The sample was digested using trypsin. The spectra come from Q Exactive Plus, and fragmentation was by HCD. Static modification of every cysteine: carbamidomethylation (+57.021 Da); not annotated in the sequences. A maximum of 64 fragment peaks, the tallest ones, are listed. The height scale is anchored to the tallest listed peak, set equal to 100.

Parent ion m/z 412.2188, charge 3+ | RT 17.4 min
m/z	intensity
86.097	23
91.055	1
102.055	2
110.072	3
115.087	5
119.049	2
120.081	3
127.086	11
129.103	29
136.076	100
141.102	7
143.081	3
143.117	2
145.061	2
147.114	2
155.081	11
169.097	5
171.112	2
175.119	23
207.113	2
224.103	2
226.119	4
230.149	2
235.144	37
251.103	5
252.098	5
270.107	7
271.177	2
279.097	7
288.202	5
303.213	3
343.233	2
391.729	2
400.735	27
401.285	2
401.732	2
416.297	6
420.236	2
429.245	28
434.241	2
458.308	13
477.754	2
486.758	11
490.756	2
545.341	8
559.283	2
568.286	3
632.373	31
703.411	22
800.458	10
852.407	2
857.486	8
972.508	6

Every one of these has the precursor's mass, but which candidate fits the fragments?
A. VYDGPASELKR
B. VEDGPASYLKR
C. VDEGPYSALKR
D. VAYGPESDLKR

Result: A, VYDGPASELKR.

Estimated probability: 99%
What each peak is:
86.097 imm. L/I
102.055 imm. E
127.086 int(GP-CO)
136.076 imm. Y
141.102 int(PA-CO)
155.081 int(GP)
169.097 int(PA)
175.119 y1
226.119 int(GPA)
235.144 a2
251.103 int(YD-CO)
270.107 int(DGP)
279.097 int(YD)
303.213 y2
391.729 y7-H2O++
400.735 y7++
416.297 y3
420.236 y8-H2O++
429.245 y8++
477.754 y9-H2O++
486.758 y9++
545.341 y4
559.283 y10-H2O++
568.286 y10++
632.373 y5
703.411 y6
800.458 y7
857.486 y8
972.508 y9